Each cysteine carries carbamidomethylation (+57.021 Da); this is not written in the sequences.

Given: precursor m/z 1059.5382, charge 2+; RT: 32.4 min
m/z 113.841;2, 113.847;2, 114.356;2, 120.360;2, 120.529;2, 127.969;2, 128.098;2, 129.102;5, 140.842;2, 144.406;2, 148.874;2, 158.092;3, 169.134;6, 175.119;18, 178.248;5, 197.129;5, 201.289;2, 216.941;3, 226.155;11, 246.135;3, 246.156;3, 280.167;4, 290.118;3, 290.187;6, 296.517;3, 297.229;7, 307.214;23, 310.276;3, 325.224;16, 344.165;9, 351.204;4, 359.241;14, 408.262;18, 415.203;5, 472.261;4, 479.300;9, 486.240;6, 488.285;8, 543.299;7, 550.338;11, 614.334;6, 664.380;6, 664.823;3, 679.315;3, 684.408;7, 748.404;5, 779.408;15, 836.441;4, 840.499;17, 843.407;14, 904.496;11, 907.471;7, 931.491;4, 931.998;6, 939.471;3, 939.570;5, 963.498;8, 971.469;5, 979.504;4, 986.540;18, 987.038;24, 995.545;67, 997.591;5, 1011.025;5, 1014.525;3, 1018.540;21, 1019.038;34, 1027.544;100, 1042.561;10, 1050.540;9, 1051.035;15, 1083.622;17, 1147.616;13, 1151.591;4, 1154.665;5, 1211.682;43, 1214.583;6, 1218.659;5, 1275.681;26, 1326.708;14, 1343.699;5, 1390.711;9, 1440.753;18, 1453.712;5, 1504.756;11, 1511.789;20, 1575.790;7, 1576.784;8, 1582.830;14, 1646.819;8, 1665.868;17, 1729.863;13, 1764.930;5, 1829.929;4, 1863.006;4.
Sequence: KPVM[+15.9949]AANDGASGVGVM[+15.9949]IEIAR
Estimated confidence: 0.50
Other contenders: KPVM[+15.9949]AANDGASGVGVM[+15.9949]IELAR 0.50
I/L variants: identical fragment masses.
Neutral mass: 2117.062 Da
Fragment ions, taking the likeliest candidate: y(1)-17 (158.092), y(1) (175.119), b(2) (226.155), y(2) (246.156), M[+15.9949]AA internal (290.118), a(3) (297.229), b(3)-18 (307.214), b(3) (325.224), PVM[+15.9949] internal (344.165), y(3) (359.241), b(4)-64 (408.262), PVM[+15.9949]A internal (415.203), b(4) (472.261), b(5)-64 (479.300), b(10)^2 (486.240), y(4) (488.285), b(5) (543.299), b(6)-64 (550.338), b(6) (614.334), b(7)-64 (664.380), y(6)-64 (684.408), y(6) (748.404), b(8)-64 (779.408), y(8)-64 (840.499), b(8) (843.407), y(8) (904.496), b(10)-64 (907.471), y(9)-64 (939.570), b(10) (971.469), y(9)-17 (986.540), parent-64^2 (1027.544), y(10)-18 (1042.561), parent-18^2 (1050.540), parent-17^2 (1051.035), y(11)-64 (1083.622), y(11) (1147.616), y(12)-64 (1154.665), y(13)-64 (1211.682), b(13) (1214.583), y(12) (1218.659), y(13) (1275.681), y(14)-64 (1326.708), y(14) (1390.711), y(15)-64 (1440.753), b(16)-64 (1453.712), y(15) (1504.756), y(16)-64 (1511.789), y(16) (1575.790), y(16) M+1 (1576.784), y(17)-64 (1582.830), y(17) (1646.819), y(18)-64 (1729.863)

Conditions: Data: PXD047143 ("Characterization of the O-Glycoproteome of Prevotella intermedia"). The sample originates from Prevotella intermedia ATCC 25611 = DSM 20706. Conditions of this sample: strain: ATCC 25611. Proteins were subjected to digestion with trypsin. Mass spectrometer used: Orbitrap Fusion Lumos.